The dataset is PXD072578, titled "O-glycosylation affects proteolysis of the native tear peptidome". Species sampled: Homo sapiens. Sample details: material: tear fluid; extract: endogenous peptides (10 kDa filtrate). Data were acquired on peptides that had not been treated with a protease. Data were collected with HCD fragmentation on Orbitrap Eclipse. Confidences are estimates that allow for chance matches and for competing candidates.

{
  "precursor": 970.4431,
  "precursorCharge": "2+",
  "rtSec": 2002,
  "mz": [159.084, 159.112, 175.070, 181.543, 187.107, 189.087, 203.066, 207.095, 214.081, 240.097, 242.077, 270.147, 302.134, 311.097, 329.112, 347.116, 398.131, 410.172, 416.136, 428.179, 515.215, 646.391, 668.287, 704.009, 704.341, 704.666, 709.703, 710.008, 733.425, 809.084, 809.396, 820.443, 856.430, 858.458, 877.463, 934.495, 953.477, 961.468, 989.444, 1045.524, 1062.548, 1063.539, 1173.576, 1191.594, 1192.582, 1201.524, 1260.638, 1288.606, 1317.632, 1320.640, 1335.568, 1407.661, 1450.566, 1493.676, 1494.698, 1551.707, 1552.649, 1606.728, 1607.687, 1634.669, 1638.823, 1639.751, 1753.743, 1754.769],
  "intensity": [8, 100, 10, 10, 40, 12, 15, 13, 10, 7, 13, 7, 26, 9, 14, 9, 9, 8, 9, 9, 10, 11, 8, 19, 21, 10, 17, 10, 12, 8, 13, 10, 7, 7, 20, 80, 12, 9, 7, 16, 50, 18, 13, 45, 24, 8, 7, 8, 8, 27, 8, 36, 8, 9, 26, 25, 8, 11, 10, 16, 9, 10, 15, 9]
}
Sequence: SVDSGSSEEQGGSSRALVST (prob. 0.99)
Elemental formula: C75H126N24O36 | Monoisotopic mass: 1938.8767 Da | Mass error: -2.6 ppm | Share of listed intensity explained: 60% | Bond coverage: 14 of 19 | From protein: Polymeric immunoglobulin receptor (PIGR, P01833)
Labelled peaks: y2 at 207.095; y6 at 646.391; y7 at 733.425; y8 at 820.443; y9 at 877.463; y10 at 934.495; y11 at 1062.548; y12 at 1191.594; y13 at 1320.640; y14 at 1407.661; y14^2+ at 704.341; y15 at 1494.698; y16 at 1551.707; b2 at 187.107; b3 at 302.134; y2-H2O at 189.087; y11-NH3 at 1045.524; y12-H2O at 1173.576; b5-H2O at 428.179; b6-H2O at 515.215; a2 at 159.112; internal SS at 175.070; internal DS at 203.066